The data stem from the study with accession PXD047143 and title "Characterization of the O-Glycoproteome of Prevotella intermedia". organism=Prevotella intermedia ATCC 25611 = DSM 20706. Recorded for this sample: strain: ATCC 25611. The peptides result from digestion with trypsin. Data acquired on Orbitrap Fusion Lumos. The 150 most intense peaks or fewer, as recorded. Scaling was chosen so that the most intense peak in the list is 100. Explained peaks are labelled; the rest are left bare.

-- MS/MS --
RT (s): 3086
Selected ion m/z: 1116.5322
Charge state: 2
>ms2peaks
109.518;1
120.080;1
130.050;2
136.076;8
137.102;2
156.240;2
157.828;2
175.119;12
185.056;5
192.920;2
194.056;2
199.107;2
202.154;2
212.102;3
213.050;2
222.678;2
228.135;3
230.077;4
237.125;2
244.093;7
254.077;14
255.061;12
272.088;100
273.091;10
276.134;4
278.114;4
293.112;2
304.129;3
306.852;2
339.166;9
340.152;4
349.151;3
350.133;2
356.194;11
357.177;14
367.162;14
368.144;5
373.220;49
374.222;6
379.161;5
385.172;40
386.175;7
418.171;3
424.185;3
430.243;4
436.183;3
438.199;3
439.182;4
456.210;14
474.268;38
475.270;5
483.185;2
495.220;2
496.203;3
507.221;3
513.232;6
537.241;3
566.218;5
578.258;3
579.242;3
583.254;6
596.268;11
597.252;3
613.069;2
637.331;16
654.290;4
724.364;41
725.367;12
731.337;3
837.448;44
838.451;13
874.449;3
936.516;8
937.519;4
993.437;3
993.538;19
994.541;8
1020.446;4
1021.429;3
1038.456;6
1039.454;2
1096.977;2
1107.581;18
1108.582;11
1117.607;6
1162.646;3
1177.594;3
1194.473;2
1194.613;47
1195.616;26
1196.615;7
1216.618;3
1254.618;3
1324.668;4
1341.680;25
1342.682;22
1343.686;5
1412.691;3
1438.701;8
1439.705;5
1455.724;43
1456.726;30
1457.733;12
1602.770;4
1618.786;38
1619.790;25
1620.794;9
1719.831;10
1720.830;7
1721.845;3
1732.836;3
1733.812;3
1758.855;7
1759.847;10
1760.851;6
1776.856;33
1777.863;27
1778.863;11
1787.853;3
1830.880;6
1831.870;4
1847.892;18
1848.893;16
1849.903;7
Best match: unassigned